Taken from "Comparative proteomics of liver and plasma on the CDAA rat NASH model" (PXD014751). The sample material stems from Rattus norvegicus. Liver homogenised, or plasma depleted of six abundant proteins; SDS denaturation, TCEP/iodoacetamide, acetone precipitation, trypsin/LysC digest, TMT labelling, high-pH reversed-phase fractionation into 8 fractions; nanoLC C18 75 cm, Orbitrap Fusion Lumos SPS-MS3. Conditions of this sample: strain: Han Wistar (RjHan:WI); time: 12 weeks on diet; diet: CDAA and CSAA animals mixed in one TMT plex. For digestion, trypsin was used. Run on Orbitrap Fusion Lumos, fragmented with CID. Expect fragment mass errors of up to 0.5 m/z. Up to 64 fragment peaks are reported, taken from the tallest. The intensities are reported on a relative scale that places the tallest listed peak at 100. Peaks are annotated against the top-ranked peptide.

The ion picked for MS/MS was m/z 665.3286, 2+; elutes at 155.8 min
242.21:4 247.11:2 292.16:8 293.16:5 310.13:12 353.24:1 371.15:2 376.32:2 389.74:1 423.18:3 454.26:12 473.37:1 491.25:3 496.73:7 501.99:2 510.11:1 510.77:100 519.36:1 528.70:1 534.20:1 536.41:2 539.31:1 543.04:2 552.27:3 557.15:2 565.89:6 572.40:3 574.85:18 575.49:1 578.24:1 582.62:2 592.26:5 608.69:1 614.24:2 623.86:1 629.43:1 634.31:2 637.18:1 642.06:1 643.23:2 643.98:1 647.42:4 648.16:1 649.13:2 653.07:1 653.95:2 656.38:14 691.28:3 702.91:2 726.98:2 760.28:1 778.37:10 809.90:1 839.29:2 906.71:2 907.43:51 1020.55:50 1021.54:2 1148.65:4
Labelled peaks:
310.13 y2 +QY
423.18 y3 +I
552.27 y4 +E
491.25 b2 +(tmt)-NF
592.26 b3 +T
778.37 b5 +GE
907.43 b6 +E
1020.55 b7 +I
1148.65 b8 +Q
292.16 y2-H2O
656.38 p-H2O++
1021.54 b7 iso1
Rank 1: (tmt)-NFTGEEIQY (prob. 99%)
Mods: a TMT 6/10/11-plex tag on the N-terminus; Elemental formula: C57[13C]4H89N12[15N]O20; Backbone bonds with an ion: 6 of 8; Taxon: Rattus norvegicus; Measured neutral mass: 1328.643 Da; Specificity: one end was not made by the enzyme